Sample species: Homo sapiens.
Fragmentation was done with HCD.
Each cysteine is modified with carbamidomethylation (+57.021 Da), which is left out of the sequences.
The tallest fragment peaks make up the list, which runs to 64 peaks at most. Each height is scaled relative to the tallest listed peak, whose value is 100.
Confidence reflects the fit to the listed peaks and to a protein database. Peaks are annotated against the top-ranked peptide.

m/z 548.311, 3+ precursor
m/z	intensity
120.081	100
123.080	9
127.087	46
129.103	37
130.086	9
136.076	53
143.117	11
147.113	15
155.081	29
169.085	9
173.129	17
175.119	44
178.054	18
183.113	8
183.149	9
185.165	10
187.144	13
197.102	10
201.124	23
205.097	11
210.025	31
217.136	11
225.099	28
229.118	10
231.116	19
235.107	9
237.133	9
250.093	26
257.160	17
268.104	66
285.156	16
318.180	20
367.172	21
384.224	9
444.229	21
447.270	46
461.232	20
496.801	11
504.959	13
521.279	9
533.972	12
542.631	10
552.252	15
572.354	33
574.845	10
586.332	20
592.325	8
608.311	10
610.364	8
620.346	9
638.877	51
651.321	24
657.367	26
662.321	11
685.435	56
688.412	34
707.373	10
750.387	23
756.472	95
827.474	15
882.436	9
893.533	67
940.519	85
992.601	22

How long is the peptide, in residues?
It has 16 residues.

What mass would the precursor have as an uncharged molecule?
With 1.00728 as the proton mass, (m/z − 1.00728) × 3 = 1641.911 Da.

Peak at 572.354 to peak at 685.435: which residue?
For a gap of 113.081, the match is leucine or isoleucine (L/I), with residue mass 113.084.

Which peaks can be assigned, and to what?
175.12 y1+ +R
572.35 y5+
685.44 y6+ +I
756.47 y7+ +A
893.53 y8+ +H
447.27 y8++
992.60 y9+ +V
496.80 y9++
574.85 y11++ +GV
610.36 y12++ +A
638.88 y13++ +G
688.41 y14++ +V
268.10 b2+ +(carb)-SH
367.17 b3+ +V
552.25 b6+ +GAG
651.32 b7+ +V
750.39 b8+ +V
444.23 b9++ +H
257.16 y2-NH3+
250.09 b2-H2O+
542.63 prec-NH3+++
237.13 internal HV
285.16 internal VGAG

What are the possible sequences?
(carb)-SHVGAGVVHAINAIVR
Posterior probability: 99%

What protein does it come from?
Collagen alpha-2(VI) chain (COL6A2, P12110), residues 915 to 930.

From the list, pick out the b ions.
b2, b3, b6, b7, b8 and b9.

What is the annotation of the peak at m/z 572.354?
The signal at m/z 572.354 is annotated y5+: the last 5 residues (NAIVR), charge 1+.

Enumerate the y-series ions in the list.
y1, y5, y6, y7, y8, y9, y11, y12, y13 and y14.